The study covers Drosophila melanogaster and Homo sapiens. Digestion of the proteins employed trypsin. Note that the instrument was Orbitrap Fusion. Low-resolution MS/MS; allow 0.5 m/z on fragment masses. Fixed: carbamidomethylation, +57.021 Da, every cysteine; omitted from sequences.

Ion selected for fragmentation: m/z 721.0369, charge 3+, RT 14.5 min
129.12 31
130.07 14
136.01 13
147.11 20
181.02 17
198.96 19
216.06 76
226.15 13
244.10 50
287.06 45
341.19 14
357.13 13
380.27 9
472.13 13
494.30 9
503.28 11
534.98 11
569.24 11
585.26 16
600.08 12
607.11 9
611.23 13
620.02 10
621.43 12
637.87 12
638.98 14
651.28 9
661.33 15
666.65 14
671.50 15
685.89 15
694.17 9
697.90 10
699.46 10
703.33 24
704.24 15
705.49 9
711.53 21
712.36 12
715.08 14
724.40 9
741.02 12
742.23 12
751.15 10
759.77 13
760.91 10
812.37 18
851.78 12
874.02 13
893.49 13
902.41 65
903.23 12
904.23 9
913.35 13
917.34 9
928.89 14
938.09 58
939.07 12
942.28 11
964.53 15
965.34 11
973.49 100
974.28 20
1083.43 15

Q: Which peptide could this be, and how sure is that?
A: {"SQAAGNNLNAHGITPDKDLPK": "near certain, 99%"}

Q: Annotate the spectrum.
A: y1-H2O at 129.12, y1 at 147.11, b2-NH3 at 198.96, b2 at 216.06, y2 at 244.10, b3 at 287.06, y3 at 357.13, y4 at 472.13, y11^2 at 611.23, y13^2 at 703.33, y14^2 at 759.77, y7 at 812.37, y16^2 at 874.02, y17^2 at 902.41, y8 at 913.35, y18^2 at 938.09, y19^2 at 973.49

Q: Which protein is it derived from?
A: E3 ubiquitin-protein ligase hyd (hyd, P51592, Drosophila melanogaster), residues 575 to 595; number of other genes with the same peptide: 1.